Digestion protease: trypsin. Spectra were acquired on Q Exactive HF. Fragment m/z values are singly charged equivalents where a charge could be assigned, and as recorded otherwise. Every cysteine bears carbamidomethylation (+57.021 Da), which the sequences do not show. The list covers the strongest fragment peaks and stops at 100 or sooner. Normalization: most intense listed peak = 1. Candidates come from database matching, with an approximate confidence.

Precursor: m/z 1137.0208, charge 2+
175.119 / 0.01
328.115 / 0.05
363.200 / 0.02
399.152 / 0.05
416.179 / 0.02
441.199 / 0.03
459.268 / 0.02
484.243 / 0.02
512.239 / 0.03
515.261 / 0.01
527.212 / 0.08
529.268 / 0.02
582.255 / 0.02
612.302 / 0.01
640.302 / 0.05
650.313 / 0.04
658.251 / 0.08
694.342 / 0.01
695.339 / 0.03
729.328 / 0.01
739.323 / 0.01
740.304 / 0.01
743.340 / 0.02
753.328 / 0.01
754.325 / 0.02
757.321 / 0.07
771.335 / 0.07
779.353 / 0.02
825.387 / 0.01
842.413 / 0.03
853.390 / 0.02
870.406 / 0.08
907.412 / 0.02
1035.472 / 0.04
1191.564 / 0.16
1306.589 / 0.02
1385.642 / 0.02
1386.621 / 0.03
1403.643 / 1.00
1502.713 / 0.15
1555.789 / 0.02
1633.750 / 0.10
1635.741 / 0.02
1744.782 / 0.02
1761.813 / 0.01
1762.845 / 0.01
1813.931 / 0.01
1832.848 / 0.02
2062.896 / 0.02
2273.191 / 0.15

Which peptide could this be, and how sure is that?
LPDDAQMVPDGVQQESAETSR (very high)

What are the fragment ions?
y13 (1403.643); y11 (1191.564); y14 (1502.713); y15 (1633.750); internal PDDAQM (658.251); internal PDDAQ (527.212); b8 (870.406); b7 (771.335); internal PDD (328.115); internal PDDA (399.152); y6 (650.313); y9 (1035.472); y13-17 (1386.621); a8 (842.413); b4 (441.199); b5 (512.239); y12 (1306.589); y16-17 (1744.782); a5 (484.243); y19 (2062.896); y8 (907.412); y3 (363.200); y17 (1832.848); y13-18 (1385.642); y7 (779.353); internal QESA (416.179); y14-17^2+ (743.340); y1 (175.119); y16 (1761.813); b7-18 (753.328)

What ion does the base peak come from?
mz=1403.643; ion=y13; description=the last 13 residues (PDGVQQESAETSR), charge 1+

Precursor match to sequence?
Compared with the calculated m/z (1137.0212), the error amounts to -0.3 ppm.

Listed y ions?
y1, y3, y6, y7, y8, y9, y11, y12, y13, y14, y15, y16, y17 and y19.